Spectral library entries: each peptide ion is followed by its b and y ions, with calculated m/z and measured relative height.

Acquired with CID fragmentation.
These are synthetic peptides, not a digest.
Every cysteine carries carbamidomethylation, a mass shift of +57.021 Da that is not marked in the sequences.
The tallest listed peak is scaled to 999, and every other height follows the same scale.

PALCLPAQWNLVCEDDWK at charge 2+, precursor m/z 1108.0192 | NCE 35
1660.742|999 [y13]
852.319|535 [y6]
1364.594|487 [y10]
555.296|262 [b5]
951.388|230 [y7]
1178.515|230 [y9]
1363.719|199 [b12]
442.212|156 [b4]
1064.472|134 [y8]
830.875|118 [y13^2+]
851.444|115 [b8]
1264.651|107 [b11]
1037.524|103 [b9]
1882.846|100 [b16]
1773.827|91 [y14]
333.192|81 [y2]
1492.653|80 [y11]
1563.690|61 [y12]
692.289|57 [y5]
563.246|53 [y4]
723.386|51 [b7]
887.417|51 [y14^2+]
1151.567|50 [b10]
448.219|46 [y3]
967.432|37 [y15^2+]
1767.819|37 [b15]
1023.974|29 [y16^2+]
1523.750|26 [b13]
1933.857|24 [y15]
1652.792|24 [b14]
652.349|23 [b6]
1059.493|10 [y17^2+]
782.348|2 [y12^2+]

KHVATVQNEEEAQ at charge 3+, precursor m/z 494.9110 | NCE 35
668.828|999 [b12^2+]
633.310|212 [b11^2+]
677.815|52 [y12^2+]
568.788|52 [b10^2+]
147.076|40 [y1]
218.114|28 [y2]
382.724|20 [b7^2+]
476.199|16 [y4]
605.241|15 [y5]
719.284|12 [y6]
436.267|11 [b4]
504.267|10 [b9^2+]
365.230|10 [b3]
439.746|9 [b8^2+]
636.383|8 [b6]
318.695|8 [b6^2+]
347.156|5 [y3]
183.118|4 [b3^2+]
537.314|3 [b5]
764.441|3 [b7]
847.343|3 [y7]
269.161|2 [b5^2+]
266.161|2 [b2]
1007.527|1 [b9]
946.411|1 [y8]
878.484|1 [b8]
1118.496|1 [y10]
1047.459|1 [y9]
1136.569|1 [b10]

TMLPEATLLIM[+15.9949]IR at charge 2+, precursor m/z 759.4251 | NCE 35
586.839|999 [y10^2+]
1172.671|641 [y10]
643.312|461 [b6]
643.381|461 [y11^2+]
548.323|264 [y4]
661.407|207 [y5]
435.238|165 [y3]
970.528|146 [b9]
1083.612|120 [b10]
875.538|114 [y7]
857.444|99 [b8]
774.491|91 [y6]
346.180|81 [b3]
233.095|56 [b2]
946.575|54 [y8]
1285.755|52 [y11]
1230.647|46 [b11]
1343.731|43 [b12]
744.360|42 [b7]
288.203|25 [y2]
1075.618|23 [y9]
572.275|13 [b5]
443.232|8 [b4]
708.901|4 [y12^2+]

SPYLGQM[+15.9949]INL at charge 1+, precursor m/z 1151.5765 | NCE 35
906.439|999 [b8]
1020.482|513 [b9]
804.428|380 [y7]
967.492|365 [y8]
793.355|294 [b7]
646.320|169 [b6]
691.344|118 [y6]
1064.544|59 [y9]
461.239|39 [b4]
506.264|36 [y4]
348.155|33 [b3]
518.261|28 [b5]
634.323|26 [y5]
359.229|4 [y3]

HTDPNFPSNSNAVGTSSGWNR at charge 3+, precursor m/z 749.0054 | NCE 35
864.396|999 [y8]
641.776|984 [b12^2+]
691.310|900 [b13^2+]
767.356|649 [y15^2+]
712.305|640 [b6]
770.345|355 [b15^2+]
532.263|355 [y4]
619.295|331 [y5]
978.927|328 [b19^2+]
719.821|316 [b14^2+]
706.327|283 [y6]
813.861|257 [b16^2+]
857.377|248 [b17^2+]
963.464|209 [y9]
807.374|202 [y7]
475.241|149 [y3]
1035.949|145 [b20^2+]
885.888|134 [b18^2+]
1282.545|121 [b12]
482.236|117 [y9^2+]
946.438|96 [y18^2+]
565.237|80 [b5]
289.162|78 [y2]
606.257|77 [b11^2+]
1381.613|60 [b13]
840.890|53 [y16^2+]
1010.433|51 [b9]
517.754|48 [y10^2+]
675.313|45 [y13^2+]
1034.501|43 [y10]
718.829|38 [y14^2+]
618.292|38 [y12^2+]
354.141|38 [b3]
549.236|38 [b10^2+]
896.390|36 [b8]
1211.508|34 [b11]
1097.465|30 [b10]
432.702|24 [y8^2+]
1235.576|23 [y12]
405.182|22 [b7^2+]
574.776|21 [y11^2+]
809.358|18 [b7]
1054.475|15 [y20^2+]
404.191|12 [y7^2+]
1148.544|9 [y11]
1438.635|9 [b14]
1349.619|4 [y13]
310.151|3 [y5^2+]
238.124|3 [y3^2+]
1713.746|2 [b17]
266.635|2 [y4^2+]
283.122|2 [b5^2+]
451.194|2 [b4]
1436.651|2 [y14]

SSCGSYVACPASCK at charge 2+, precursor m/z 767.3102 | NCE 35
793.333|999 [y7]
722.296|791 [y6]
562.265|753 [y5]
892.402|481 [y8]
680.278|460 [y12^2+]
1055.465|335 [y9]
972.355|308 [b9]
741.287|236 [b7]
1199.518|206 [y11]
812.324|173 [b8]
1142.497|116 [y10]
394.175|103 [y3]
1227.477|101 [b12]
1140.445|98 [b11]
642.219|70 [b6]
307.143|54 [y2]
1387.508|35 [b13]
479.155|31 [b5]
335.102|22 [b3]
392.123|14 [b4]
571.752|11 [y10^2+]
465.213|10 [y4]
1359.549|7 [y12]
1069.408|3 [b10]
397.170|2 [y7^2+]